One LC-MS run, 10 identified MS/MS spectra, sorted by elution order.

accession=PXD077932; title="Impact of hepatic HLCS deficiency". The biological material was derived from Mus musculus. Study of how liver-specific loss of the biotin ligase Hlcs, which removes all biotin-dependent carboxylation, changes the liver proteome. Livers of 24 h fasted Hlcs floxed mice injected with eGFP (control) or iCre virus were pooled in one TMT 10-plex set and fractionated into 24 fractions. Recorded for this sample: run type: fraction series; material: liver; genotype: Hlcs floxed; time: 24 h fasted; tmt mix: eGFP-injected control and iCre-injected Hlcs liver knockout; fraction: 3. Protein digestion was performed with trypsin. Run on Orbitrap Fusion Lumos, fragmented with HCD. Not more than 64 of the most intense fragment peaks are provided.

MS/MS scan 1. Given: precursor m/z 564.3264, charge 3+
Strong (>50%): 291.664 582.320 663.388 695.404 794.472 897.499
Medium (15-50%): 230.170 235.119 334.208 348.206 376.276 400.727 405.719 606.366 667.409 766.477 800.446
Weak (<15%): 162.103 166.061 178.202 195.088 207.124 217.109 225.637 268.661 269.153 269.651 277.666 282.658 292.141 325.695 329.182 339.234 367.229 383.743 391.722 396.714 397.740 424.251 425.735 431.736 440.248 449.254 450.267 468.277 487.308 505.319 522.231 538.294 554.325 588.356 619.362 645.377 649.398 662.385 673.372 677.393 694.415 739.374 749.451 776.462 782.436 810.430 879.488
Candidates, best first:
  [+229.1629]-HTNLVPHGTEK[+229.1629] (high)
Chemical formula: C69[13C]8H125N19[15N]2O21
Precursor mass error: +0.3 ppm
Bond coverage: 10 of 10
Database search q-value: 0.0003
Ion assignments: 376.276 y1, 505.319 y2, 606.366 y3, 663.388 y4, 800.446 y5, 400.727 y5 2+, 897.499 y6, 449.254 y6 2+, 367.229 b1, 468.277 b2, 582.320 b3, 291.664 b3 2+, 695.404 b4, 348.206 b4 2+, 794.472 b5, 397.740 b5 2+, 487.308 y2-H2O, 588.356 y3-H2O, 645.377 y4-H2O, 782.436 y5-H2O, 391.722 y5-H2O 2+, 879.488 y6-H2O, 440.248 y6-H2O 2+, 450.267 b2-H2O, 225.637 b2-H2O 2+, 282.658 b3-H2O 2+, 677.393 b4-H2O, 776.462 b5-H2O, 339.234 a1, 554.325 a3, 667.409 a4, 766.477 a5, 195.088 int. HG, 207.124 int. PH-CO, 235.119 int. PH, 292.141 int. PHG, 329.182 int. TNL, 522.231 int. PHGTE, 230.170 cleaved tag

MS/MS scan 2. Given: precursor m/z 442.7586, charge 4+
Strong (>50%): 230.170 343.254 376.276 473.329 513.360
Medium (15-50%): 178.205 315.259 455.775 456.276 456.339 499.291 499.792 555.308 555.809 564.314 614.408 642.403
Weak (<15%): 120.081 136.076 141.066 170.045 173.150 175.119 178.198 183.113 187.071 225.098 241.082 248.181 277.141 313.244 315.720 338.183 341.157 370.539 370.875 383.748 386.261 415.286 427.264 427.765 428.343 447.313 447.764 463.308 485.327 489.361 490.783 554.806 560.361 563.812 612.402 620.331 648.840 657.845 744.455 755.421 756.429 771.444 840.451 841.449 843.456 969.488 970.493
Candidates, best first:
  [+229.1629]-IIGEESGSHRPK[+229.1629] (high)
Chemical formula: C71[13C]8H132N20[15N]2O23
Precursor mass error: +0.5 ppm
Bond coverage: 10 of 11
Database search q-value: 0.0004
Ion assignments: 376.276 y1, 473.329 y2, 383.748 y4 2+, 427.264 y5 2+, 455.775 y6 2+, 499.291 y7 2+, 563.812 y8 2+, 343.254 b1, 456.339 b2, 513.360 b3, 642.403 b4, 771.444 b5, 612.402 y3-NH3, 490.783 y7-NH3 2+, 554.806 y8-H2O 2+, 315.259 a1, 428.343 a2, 614.408 a4, 187.071 int. GE, 225.098 int. SH, 230.170 cleaved tag

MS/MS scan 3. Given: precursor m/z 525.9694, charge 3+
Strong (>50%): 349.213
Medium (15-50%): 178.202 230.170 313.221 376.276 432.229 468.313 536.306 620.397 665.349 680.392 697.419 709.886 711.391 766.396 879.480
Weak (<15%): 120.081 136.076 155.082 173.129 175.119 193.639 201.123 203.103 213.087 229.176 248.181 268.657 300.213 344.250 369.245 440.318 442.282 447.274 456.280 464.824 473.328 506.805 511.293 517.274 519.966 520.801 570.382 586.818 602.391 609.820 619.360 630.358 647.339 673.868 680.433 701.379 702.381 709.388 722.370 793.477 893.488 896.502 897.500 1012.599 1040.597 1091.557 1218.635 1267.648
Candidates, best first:
  [+229.1629]-RVPDITEC[+57.0215]K[+229.1629] (high)
Chemical formula: C62[13C]8H120N16[15N]2O20S
Precursor mass error: +0.5 ppm
Bond coverage: 7 of 8
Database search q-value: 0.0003
Ion assignments: 376.276 y1, 536.306 y2, 268.657 y2 2+, 665.349 y3, 766.396 y4, 879.480 y5, 1091.557 y7, 193.639 b1 2+, 697.419 b4, 349.213 b4 2+, 456.280 b6 2+, 1040.597 b7, 520.801 b7 2+, 647.339 y3-H2O, 586.818 y8-H2O 2+, 468.313 b2-NH3, 680.392 b4-NH3, 793.477 b5-NH3, 447.274 b6-H2O 2+, 1012.599 a7, 519.966 prec-H2O 3+, 213.087 int. PD, 230.170 cleaved tag

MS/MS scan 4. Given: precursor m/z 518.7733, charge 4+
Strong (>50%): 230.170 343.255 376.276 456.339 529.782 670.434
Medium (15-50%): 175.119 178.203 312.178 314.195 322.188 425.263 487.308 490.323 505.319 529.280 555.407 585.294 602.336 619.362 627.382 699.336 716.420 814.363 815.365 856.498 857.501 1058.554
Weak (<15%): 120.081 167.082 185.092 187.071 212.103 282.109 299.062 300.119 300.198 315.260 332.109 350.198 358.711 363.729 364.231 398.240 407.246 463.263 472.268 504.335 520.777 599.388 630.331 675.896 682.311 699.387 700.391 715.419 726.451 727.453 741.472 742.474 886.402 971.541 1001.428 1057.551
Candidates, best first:
  [+229.1629]-LFHVSEDPSDPNEK[+229.1629] (high)
Chemical formula: C86[13C]8H144N20[15N]2O30
Precursor mass error: +0.6 ppm
Bond coverage: 10 of 13
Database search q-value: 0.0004
Ion assignments: 376.276 y1, 505.319 y2, 619.362 y3, 716.420 y4, 358.711 y4 2+, 343.255 b1, 490.323 b2, 627.382 b3, 314.195 b3 2+, 726.451 b4, 363.729 b4 2+, 407.246 b5 2+, 1057.551 b7, 529.280 b7 2+, 487.308 y2-H2O, 602.336 y3-NH3, 699.387 y4-NH3, 350.198 y4-NH3 2+, 398.240 b5-H2O 2+, 315.260 a1, 599.388 a3, 282.109 int. DPS-H2O, 300.119 int. DPS, 332.109 int. SED, 120.081 imm F, 230.170 cleaved tag

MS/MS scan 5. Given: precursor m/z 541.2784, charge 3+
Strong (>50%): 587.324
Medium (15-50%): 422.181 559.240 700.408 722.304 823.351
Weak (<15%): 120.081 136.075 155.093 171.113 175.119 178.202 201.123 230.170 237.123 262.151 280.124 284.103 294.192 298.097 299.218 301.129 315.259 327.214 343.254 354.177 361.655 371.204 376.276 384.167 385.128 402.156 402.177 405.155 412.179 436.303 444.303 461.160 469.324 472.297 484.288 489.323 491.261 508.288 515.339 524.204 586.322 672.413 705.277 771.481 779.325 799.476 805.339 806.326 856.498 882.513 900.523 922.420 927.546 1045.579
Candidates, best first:
  [+229.1629]-LEDIVTYHC[+57.0215]SR (high)
Chemical formula: C67[13C]4H113N18[15N]O22S
Precursor mass error: +0.1 ppm
Bond coverage: 10 of 10
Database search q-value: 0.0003
Ion assignments: 175.119 y1, 262.151 y2, 422.181 y3, 559.240 y4, 280.124 y4 2+, 722.304 y5, 361.655 y5 2+, 823.351 y6, 412.179 y6 2+, 922.420 y7, 343.254 b1, 472.297 b2, 587.324 b3, 700.408 b4, 799.476 b5, 900.523 b6, 405.155 y3-NH3, 705.277 y5-NH3, 805.339 y6-H2O, 806.326 y6-NH3, 882.513 b6-H2O, 1045.579 b7-H2O, 315.259 a1, 444.303 a2, 672.413 a4, 771.481 a5, 201.123 int. VT, 298.097 int. HC[+57.0215], 301.129 int. YH, 384.167 int. TYH-H2O, 385.128 int. HC[+57.0215]S, 402.177 int. TYH, 461.160 int. YHC[+57.0215], 136.075 imm Y, 230.170 cleaved tag

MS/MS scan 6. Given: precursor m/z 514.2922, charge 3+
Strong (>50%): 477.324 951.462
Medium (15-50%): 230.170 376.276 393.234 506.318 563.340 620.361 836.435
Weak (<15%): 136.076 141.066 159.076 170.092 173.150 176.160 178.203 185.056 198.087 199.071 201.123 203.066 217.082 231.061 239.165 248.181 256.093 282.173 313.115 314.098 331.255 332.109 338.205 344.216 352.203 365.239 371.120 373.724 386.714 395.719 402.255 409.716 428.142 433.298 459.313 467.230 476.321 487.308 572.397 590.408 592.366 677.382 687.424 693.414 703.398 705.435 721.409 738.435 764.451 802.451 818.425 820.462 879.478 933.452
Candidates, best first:
  [+229.1629]-YLGGTDDLTK[+229.1629] (high)
Chemical formula: C63[13C]8H115N13[15N]2O22
Precursor mass error: -0.2 ppm
Bond coverage: 9 of 9
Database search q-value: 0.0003
Ion assignments: 376.276 y1, 477.324 y2, 239.165 y2 2+, 590.408 y3, 705.435 y4, 820.462 y5, 393.234 b1, 506.318 b2, 563.340 b3, 620.361 b4, 721.409 b5, 836.435 b6, 951.462 b7, 459.313 y2-H2O, 572.397 y3-H2O, 687.424 y4-H2O, 344.216 y4-H2O 2+, 802.451 y5-H2O, 703.398 b5-H2O, 818.425 b6-H2O, 933.452 b7-H2O, 365.239 a1, 592.366 a4, 693.414 a5, 141.066 int. GT-H2O, 159.076 int. GT, 199.071 int. TD-H2O, 203.066 int. DD-CO, 217.082 int. TD, 231.061 int. DD, 314.098 int. TDD-H2O, 332.109 int. TDD, 136.076 imm Y, 230.170 cleaved tag

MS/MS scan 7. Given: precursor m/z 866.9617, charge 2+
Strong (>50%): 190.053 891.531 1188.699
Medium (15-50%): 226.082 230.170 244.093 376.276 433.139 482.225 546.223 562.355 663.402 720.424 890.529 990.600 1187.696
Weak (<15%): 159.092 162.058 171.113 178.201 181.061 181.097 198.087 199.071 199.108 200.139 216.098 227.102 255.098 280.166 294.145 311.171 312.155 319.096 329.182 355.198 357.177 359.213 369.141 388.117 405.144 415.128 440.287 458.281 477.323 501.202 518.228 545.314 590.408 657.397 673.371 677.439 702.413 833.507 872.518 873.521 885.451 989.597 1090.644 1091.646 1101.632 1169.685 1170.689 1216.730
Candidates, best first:
  [+42.0106]-M[+15.9949]ENIPTVGLGTWK[+229.1629] (high)
Chemical formula: C75[13C]4H126N17[15N]O23S
Precursor mass error: +1.2 ppm
Bond coverage: 12 of 12
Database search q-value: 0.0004
Ion assignments: 376.276 y1, 562.355 y2, 663.402 y3, 720.424 y4, 833.507 y5, 890.529 y6, 989.597 y7, 1090.644 y8, 1187.696 y9, 190.053 b1, 319.096 b2, 433.139 b3, 546.223 b4, 702.413 y4-H2O, 872.518 y6-H2O, 1169.685 y9-H2O, 255.098 b2-CH4SO, 369.141 b3-CH4SO, 415.128 b3-H2O, 482.225 b4-CH4SO, 162.058 a1, 405.144 a3, 518.228 a4, 171.113 int. GL, 181.097 int. PT-H2O, 199.108 int. PT, 216.098 int. EN-CO, 226.082 int. EN-H2O, 244.093 int. EN, 329.182 int. GLGT, 355.198 int. PTVG, 357.177 int. ENI, 159.092 imm W, 230.170 cleaved tag, 873.521 y6-H2O iso1, 891.531 y6 iso1

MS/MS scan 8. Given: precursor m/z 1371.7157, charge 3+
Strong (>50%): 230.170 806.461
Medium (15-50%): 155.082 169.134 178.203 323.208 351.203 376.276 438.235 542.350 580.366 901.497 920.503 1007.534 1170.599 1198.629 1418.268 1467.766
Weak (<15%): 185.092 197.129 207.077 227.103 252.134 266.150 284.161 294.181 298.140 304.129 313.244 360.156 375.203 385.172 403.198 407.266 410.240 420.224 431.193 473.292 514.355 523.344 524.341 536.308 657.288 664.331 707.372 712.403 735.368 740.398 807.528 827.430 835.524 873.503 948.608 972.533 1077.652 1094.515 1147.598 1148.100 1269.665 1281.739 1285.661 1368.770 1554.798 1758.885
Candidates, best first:
  [+42.0106]-AAPGPVSPEAPFDPSK[+229.1629]PPVIEGFSPTVYSNPEGFK[+229.1629] (fairly high)
Chemical formula: C186[13C]8H288N40[15N]2O56
Precursor mass error: +1.6 ppm
Bond coverage: 14 of 34
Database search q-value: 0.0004
Ion assignments: 376.276 y1, 523.344 y2, 580.366 y3, 806.461 y5, 920.503 y6, 1007.534 y7, 1170.599 y8, 1269.665 y9, 1467.766 y11, 1554.798 y12, 1758.885 y14, 1147.598 y19 2+, 1418.268 y22 2+, 185.092 b2, 252.134 int. PGP, 266.150 int. PVS-H2O, 284.161 int. PVS, 294.181 int. PPV, 298.140 int. PEA, 351.203 int. PGPV, 360.156 int. PFD, 385.172 int. SPEA, 407.266 int. PPVI, 431.193 int. APFD, 438.235 int. PGPVS, 524.341 int. PSK[+229.1629]-H2O, 536.308 int. PPVIE, 542.350 int. PSK[+229.1629], 657.288 int. PEAPFD, 835.524 int. PSK[+229.1629]PPV, 901.497 int. PFDPSK[+229.1629], 230.170 cleaved tag, 1148.100 y19 2+ iso1

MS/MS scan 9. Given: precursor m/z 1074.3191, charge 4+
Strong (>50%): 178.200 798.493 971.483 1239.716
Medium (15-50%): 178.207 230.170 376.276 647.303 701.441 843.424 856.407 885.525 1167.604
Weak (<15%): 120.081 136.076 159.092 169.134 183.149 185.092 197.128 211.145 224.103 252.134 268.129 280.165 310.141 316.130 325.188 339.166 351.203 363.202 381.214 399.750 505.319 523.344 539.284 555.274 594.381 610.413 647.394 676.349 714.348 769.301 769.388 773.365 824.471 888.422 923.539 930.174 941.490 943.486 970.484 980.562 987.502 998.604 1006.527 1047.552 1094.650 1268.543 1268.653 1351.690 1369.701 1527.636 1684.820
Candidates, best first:
  [+229.1629]-QC[+57.0215]EPVQPVTTWEIASLPSTAVTSETLPGSLSPPVEK[+229.1629] (fairly high)
Chemical formula: C185[13C]8H311N43[15N]2O62S
Precursor mass error: -0.5 ppm
Bond coverage: 14 of 35
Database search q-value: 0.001
Ion assignments: 376.276 y1, 505.319 y2, 701.441 y4, 798.493 y5, 399.750 y5 2+, 885.525 y6, 998.604 y7, 1239.716 y10, 647.303 b3, 843.424 b5, 971.483 b6, 1167.604 b8, 1268.653 b9, 1369.701 b10, 1684.820 b12, 1351.690 b10-H2O, 943.486 a6, 169.134 int. PV-CO, 183.149 int. LP-CO, 185.092 int. PS, 197.128 int. PV, 211.145 int. LP, 316.130 int. WE, 325.188 int. PVQ, 381.214 int. SPPV, 539.284 int. PGSLSP, 714.348 int. PVTTWE, 159.092 imm W, 230.170 cleaved tag

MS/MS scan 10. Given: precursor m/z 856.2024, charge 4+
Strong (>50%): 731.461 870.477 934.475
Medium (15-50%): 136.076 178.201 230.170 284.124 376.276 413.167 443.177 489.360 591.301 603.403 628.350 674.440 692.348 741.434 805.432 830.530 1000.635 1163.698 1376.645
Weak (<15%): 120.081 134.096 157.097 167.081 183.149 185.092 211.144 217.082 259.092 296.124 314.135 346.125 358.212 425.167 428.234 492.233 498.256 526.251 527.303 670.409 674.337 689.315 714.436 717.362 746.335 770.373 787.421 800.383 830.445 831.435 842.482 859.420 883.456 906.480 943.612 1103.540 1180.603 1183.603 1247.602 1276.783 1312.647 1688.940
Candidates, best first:
  [+229.1629]-M[+15.9949]DVTIEPSEEPLFPADELYGIVGANLK[+229.1629] (high)
Chemical formula: C149[13C]8H247N31[15N]2O49S
Precursor mass error: +0.7 ppm
Bond coverage: 18 of 26
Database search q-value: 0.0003
Ion assignments: 376.276 y1, 489.360 y2, 603.403 y3, 674.440 y4, 731.461 y5, 830.530 y6, 943.612 y7, 1000.635 y8, 1163.698 y9, 1276.783 y10, 1688.940 y14, 492.233 b2, 591.301 b3, 692.348 b4, 805.432 b5, 934.475 b6, 1247.602 b9, 1376.645 b10, 714.436 y5-NH3, 428.234 b2-CH4SO, 527.303 b3-CH4SO, 628.350 b4-CH4SO, 674.337 b4-H2O, 741.434 b5-CH4SO, 787.421 b5-H2O, 870.477 b6-CH4SO, 1183.603 b9-CH4SO, 1312.647 b10-CH4SO, 906.480 a6, 157.097 int. VG, 167.081 int. PS-H2O, 183.149 int. PL-CO, 185.092 int. PS, 211.144 int. PL, 217.082 int. SE, 259.092 int. EE, 284.124 int. PAD, 296.124 int. EPS-H2O, 314.135 int. EPS, 346.125 int. SEE, 358.212 int. PLF, 413.167 int. PADE, 443.177 int. EPSE, 526.251 int. PADEL, 689.315 int. PADELY, 120.081 imm F, 136.076 imm Y, 230.170 cleaved tag